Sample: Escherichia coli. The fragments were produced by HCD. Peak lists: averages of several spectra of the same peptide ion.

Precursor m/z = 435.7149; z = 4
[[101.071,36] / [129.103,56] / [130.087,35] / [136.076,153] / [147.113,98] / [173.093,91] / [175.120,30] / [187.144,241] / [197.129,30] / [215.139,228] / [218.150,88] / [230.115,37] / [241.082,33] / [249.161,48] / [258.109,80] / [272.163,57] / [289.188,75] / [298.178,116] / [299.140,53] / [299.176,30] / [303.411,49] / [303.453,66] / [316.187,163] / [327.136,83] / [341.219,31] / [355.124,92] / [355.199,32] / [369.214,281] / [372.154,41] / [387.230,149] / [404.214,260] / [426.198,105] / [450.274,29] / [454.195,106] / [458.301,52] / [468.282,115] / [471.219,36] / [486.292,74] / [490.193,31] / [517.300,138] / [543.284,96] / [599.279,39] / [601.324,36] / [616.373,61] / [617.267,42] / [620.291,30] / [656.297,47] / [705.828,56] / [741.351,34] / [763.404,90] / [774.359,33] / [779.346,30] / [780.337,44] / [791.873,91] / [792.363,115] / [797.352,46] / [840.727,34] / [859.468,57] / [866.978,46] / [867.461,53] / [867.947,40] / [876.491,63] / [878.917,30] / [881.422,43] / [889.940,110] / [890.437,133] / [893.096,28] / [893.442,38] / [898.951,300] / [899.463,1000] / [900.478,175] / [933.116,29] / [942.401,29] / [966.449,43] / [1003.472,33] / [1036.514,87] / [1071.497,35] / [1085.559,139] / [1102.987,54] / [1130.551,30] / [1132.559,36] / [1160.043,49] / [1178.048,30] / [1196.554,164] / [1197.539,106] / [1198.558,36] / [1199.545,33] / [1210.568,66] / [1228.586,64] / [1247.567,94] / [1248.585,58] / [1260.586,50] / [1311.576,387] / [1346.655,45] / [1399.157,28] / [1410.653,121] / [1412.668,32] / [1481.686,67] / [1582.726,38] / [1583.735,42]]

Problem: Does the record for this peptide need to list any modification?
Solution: Yes. Reportable: carbamidomethylation on C7 and oxidation on M10.

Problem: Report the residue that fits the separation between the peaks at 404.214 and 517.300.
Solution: Difference 113.086, in line with leucine or isoleucine (L/I) (residue mass 113.084).

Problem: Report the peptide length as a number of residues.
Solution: The peptide is 16 residues long.

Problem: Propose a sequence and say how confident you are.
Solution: TLTAVDC[+57.0215]CLM[+15.9949]VIDAAK
Conf.: confident

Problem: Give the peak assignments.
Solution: 129.103 = y1-H2O | 130.087 = y1-NH3 | 147.113 = y1 | 187.144 = a2 | 197.129 = b2-H2O | 215.139 = b2 | 218.150 = y2 | 258.109 = internal DAA | 272.163 = y3-NH3 | 289.188 = y3 | 298.178 = b3-H2O | 299.176 = b3-H2O iso1 | 316.187 = b3 | 369.214 = b4-H2O | 387.230 = b4 | 404.214 = y4 | 458.301 = a5 | 468.282 = b5-H2O | 486.292 = b5 | 517.300 = y5 | 601.324 = b6 | 616.373 = y6 | 763.404 = y7 | 859.468 = y8-NH3 | 876.491 = y8

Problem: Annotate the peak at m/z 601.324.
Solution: Ion b6 is the peak at m/z 601.324: the first 6 residues (TLTAVD), charge 1+.

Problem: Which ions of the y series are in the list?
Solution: y1, y2, y3, y4, y5, y6, y7 and y8.

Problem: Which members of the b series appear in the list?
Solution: b2, b3, b4, b5 and b6.